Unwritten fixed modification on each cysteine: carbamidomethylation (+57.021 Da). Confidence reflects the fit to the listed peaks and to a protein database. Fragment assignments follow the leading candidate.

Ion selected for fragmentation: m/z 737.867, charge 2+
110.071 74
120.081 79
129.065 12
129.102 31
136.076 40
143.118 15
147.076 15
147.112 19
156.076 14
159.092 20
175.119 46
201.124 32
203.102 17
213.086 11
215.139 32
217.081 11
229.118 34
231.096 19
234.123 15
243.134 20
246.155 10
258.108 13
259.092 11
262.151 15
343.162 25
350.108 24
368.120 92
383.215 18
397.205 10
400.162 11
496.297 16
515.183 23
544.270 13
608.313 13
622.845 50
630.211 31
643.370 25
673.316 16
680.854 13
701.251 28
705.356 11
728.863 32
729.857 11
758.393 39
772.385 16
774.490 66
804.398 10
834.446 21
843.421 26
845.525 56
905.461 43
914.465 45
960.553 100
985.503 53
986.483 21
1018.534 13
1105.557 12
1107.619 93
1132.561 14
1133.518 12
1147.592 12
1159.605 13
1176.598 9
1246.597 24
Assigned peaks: 175.119: y1+ +R; 774.490: y6+; 845.525: y7+ +A; 960.553: y8+ +D; 1107.619: y9+ +F; 622.845: y10++ +H; 368.120: b3+ +DDH; 515.183: b4+ +F; 630.211: b5+ +D; 701.251: b6+ +A; 350.108: b3-H2O+; 728.863: precursor-H2O++; 397.205: int. DAPI; 400.162: int. DHF; 110.071: immonium H; 120.081: immonium F; 136.076: immonium Y
Top candidate: DDHFDAPIILYR
Estimated confidence: probable, 95%
Other candidates: none
Mods: none; Chemical formula: C68H99N17O20; Calculated monoisotopic mass: 1473.7252 Da; Intensity explained: 48%; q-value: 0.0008; Order not shown by the fragments: P7-Y11

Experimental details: Organism: Scophthalmus maximus. Conditions of this sample: material: liver lipid droplets; time: 48 hours post-injection; treatment: PBS injection (control). The protein sample was treated with trypsin for digestion. Precursors were fragmented using HCD; instrument: Q Exactive HF.